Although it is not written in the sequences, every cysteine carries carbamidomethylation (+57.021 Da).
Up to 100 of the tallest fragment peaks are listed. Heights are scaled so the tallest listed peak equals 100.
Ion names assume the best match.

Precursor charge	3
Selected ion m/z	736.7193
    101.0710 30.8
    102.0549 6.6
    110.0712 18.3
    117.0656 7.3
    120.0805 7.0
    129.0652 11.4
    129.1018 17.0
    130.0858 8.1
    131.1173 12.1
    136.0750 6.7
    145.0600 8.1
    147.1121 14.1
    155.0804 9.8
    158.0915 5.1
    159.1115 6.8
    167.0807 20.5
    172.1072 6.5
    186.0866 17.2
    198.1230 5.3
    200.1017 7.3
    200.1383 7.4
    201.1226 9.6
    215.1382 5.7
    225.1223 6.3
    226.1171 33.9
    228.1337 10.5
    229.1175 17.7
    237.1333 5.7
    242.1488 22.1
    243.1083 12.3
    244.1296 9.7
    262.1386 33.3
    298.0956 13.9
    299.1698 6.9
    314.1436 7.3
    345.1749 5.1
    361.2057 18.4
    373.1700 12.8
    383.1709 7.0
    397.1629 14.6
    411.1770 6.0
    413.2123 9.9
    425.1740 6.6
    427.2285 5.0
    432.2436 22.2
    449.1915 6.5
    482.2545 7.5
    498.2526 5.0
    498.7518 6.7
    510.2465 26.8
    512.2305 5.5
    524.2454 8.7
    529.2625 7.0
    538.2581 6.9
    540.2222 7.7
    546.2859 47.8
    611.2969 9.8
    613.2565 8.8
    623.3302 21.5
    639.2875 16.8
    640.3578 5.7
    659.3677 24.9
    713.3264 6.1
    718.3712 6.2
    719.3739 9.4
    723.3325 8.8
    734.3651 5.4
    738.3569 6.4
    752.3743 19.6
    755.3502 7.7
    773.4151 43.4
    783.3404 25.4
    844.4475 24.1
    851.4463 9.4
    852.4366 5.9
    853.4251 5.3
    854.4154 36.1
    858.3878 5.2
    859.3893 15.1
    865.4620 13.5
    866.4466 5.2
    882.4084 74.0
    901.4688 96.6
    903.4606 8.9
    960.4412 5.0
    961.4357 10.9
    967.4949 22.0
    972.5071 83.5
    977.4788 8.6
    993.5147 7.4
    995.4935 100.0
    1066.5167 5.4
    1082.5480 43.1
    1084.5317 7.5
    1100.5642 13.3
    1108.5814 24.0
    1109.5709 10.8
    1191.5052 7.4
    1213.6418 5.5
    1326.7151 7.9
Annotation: 147.1121 = y(1) +K; 262.1386 = y(2) +D; 361.2057 = y(3) +V; 432.2436 = y(4) +A; 546.2859 = y(5) +N; 659.3677 = y(6) +I; 773.4151 = y(7) +N; 844.4475 = y(8) +A; 901.4688 = y(9) +G; 972.5071 = y(10) +A; 1100.5642 = y(11) +Q; 1213.6418 = y(12) +L; 145.0600 = b(2) +GS; 244.1296 = b(3) +V; 373.1700 = b(4) +E; 783.3404 = b(7) +ICH; 882.4084 = b(8) +V; 995.4935 = b(9) +L; 498.2526 = b(9)++; 1108.5814 = b(10) +L; 718.3712 = b(14)++; 129.1018 = y(1)-H2O; 130.0858 = y(1)-NH3; 529.2625 = y(5)-NH3; 1082.5480 = y(11)-H2O; 226.1171 = b(3)-H2O; 383.1709 = b(7)-H2O++; 977.4788 = b(9)-H2O; 117.0656 = a(2); 345.1749 = a(4); 755.3502 = a(7); 854.4154 = a(8); 967.4949 = a(9); 129.0652 = int AG; 158.0915 = int AN-CO; 172.1072 = int QA-CO; 186.0866 = int AN; 200.1017 = int QA; 200.1383 = int NI-CO; 201.1226 = int VE-CO; 228.1337 = int NI; 229.1175 = int VE; 237.1333 = int HV; 242.1488 = int LQ; 243.1083 = int GAN; 298.0956 = int CH; 299.1698 = int ANI; 314.1436 = int AGAN; 397.1629 = int CHV; 411.1770 = int ICH; 413.2123 = int ANIN; 510.2465 = int ICHV; 540.2222 = int EICH; 101.0710 = imm(Q); 102.0549 = imm(E); 110.0712 = imm(H)
Peptide: GSVEICHVLLQAGANINAVDK 99%
PTMs: only the fixed ones
Theoretical neutral mass: 2207.1369 Da
Mass error: -0.4 ppm
Share of listed intensity explained: 75%
Cleavages seen: 17 of 20
Species: Homo sapiens
Neutral mass: 2207.136 Da

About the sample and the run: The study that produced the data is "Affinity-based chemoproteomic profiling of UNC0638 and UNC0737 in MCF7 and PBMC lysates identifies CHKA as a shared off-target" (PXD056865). Source organism: Homo sapiens. Proteins were digested with trypsin. Spectrometer: Q Exactive. These are deconvoluted peaks, so an ion of higher charge, the precursor included, can appear at its 1+ m/z.